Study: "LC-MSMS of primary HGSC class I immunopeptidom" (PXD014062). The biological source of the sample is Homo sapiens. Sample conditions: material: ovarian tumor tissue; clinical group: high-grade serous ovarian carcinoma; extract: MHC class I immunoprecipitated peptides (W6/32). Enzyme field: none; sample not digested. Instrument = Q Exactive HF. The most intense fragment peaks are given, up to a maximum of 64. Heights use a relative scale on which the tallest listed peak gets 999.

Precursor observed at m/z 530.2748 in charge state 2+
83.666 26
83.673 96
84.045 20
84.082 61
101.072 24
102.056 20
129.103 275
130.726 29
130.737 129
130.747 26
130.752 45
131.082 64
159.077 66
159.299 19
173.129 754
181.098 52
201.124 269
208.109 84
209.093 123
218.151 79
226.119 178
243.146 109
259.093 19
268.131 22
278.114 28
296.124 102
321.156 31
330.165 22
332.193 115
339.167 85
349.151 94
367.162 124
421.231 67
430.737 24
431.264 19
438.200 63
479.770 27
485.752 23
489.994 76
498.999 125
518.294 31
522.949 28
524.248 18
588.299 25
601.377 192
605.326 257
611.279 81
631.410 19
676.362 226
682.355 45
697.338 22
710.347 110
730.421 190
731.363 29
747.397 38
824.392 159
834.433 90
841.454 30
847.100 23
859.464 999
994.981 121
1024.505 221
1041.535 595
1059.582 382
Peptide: QPSAASSVNKA, high, 99%
Formula: C43H74N14O17
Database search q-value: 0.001
Protein's organism: Homo sapiens
Stretches of unproven order: Q1-P2
Labelled peaks: y2 at 218.151, y3 at 332.193, y4 at 431.264, y5 at 518.294, y6 at 605.326, y7 at 676.362, y8 at 747.397, y9 at 834.433, b2 at 226.119, b10++ at 485.752, y2-NH3 at 201.124, y6-NH3 at 588.299, b2-H2O at 208.109, b2-NH3 at 209.093, b3-NH3 at 296.124, b4-NH3 at 367.162, b5-NH3 at 438.200, b6-H2O at 524.248, b7-H2O at 611.279, b8-H2O at 710.347, b9-H2O at 824.392, a1 at 101.072, imm Q-NH3 at 84.045, imm K-NH3 at 84.082